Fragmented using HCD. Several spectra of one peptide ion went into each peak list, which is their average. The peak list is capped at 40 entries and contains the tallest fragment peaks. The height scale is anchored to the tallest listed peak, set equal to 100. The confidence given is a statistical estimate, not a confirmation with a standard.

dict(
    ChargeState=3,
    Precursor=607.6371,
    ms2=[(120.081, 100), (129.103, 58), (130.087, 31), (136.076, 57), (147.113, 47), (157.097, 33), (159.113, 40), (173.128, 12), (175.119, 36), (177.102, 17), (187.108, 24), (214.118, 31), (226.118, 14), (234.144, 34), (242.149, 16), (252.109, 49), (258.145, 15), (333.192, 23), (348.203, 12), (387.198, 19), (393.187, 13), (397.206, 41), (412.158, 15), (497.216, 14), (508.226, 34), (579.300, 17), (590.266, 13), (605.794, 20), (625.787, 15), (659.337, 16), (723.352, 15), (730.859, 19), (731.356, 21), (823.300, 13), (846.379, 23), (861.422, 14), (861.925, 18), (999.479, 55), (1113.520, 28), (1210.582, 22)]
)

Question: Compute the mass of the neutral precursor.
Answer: 1819.889 Da, from (m/z − 1.00728) × 3.

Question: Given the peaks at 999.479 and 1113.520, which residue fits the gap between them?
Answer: The gap equals 114.041 and corresponds to asparagine (N), which has a residue mass of 114.043.

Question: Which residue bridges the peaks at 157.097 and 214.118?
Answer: A gap of 57.021 fits glycine (G), residue mass 57.021.

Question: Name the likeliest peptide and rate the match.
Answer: {"VGGFPLHNPQDYVYSK": "high, 99%"}

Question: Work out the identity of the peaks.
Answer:
120.081  immonium F
129.103  a2+
130.087  y1-NH3+
136.076  immonium Y
147.113  y1+
157.097  b2+
214.118  b3+
226.118  PQ internal
234.144  y2+
252.109  HN internal
348.203  PLH internal
397.206  y3+
625.787  y10++
659.337  y5+
730.859  y12++
731.356  y12++ M+1
861.422  y15++
861.925  y15++ M+1
999.479  y8+
1113.520  y9+

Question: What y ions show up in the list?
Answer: y1, y2, y3, y5, y8, y9, y10, y12 and y15.

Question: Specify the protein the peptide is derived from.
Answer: Probable deoxycholate-binding periplasmic protein YgiS (ygiS, Q46863), residues 513 to 528.

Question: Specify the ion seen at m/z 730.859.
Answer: m/z 730.859 is identified as y12++, representing the last 12 residues (PLHNPQDYVYSK), charge 2+.

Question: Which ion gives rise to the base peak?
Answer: That peak, m/z 120.081, is immonium F: the immonium ion of phenylalanine.